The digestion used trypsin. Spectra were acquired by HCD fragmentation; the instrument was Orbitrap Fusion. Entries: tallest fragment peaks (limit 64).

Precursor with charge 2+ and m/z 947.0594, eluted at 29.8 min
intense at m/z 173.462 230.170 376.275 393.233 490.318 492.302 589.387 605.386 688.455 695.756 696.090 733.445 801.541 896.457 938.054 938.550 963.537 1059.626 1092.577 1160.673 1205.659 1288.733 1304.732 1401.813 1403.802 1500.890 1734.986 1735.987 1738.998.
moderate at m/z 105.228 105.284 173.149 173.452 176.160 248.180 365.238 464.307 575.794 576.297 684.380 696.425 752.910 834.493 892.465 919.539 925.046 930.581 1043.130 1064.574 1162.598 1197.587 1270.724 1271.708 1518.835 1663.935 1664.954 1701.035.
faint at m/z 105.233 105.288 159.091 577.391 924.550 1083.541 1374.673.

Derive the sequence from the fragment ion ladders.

For the precursor at m/z 947.0594 in charge state 2+, the neutral mass is 1892.104 Da.

y series read C-terminus first; origin at water plus a proton (19.018):
y1 376.275: +357.257 = K(+229.16)
y2 490.318: +114.043 = N
y3 589.387: +99.069 = V
y4 688.455: +99.068 = V
y5 801.541: +113.086 = L/I
y6 930.581: +129.040 = E
y7 1059.626: +129.045 = E
y8 1160.673: +101.047 = T
y9 1288.733: +128.060 = Q
y10 1401.813: +113.080 = L/I
y11 1500.890: +99.077 = V
Difference between MH+ and the last y ion: 392.22 = Y with the terminal +229.16

b series, N-terminal end first, starting from the mass of a proton (1.007):
b1 393.233: +392.226 = Y with the terminal +229.16
b2 492.302: +99.069 = V
b3 605.386: +113.084 = L/I
b4 733.445: +128.059 = Q
b5 834.493: +101.048 = T
b6 963.537: +129.044 = E
b7 1092.577: +129.040 = E
b8 1205.659: +113.082 = L/I
b9 1304.732: +99.073 = V
b10 1403.802: +99.070 = V
Whole peptide (MH+, less water) minus the last b ion: 471.30 = possibly K(+229.16) + N

The peptide matched here is [+229.1629]-YVLQTEELVVNK[+229.1629]; its mass is calculated as 1892.102 Da. Caveat: nothing in these steps tells L from I.

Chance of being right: 99%
Peak labels: 376.275 (y_1), 490.318 (y_2), 589.387 (y_3), 688.455 (y_4), 801.541 (y_5), 930.581 (y_6), 1059.626 (y_7), 1160.673 (y_8), 1288.733 (y_9), 1401.813 (y_10), 1500.890 (y_11), 393.233 (b_1), 492.302 (b_2), 605.386 (b_3), 733.445 (b_4), 834.493 (b_5), 963.537 (b_6), 1092.577 (b_7), 1205.659 (b_8), 1304.732 (b_9), 1403.802 (b_10), 1270.724 (y_9-H2O), 1271.708 (y_9-NH3), 365.238 (a_1), 464.307 (a_2), 577.391 (a_3), 938.054 (parent-H2O++), 938.550 (parent-NH3++), 230.170 (intact tag)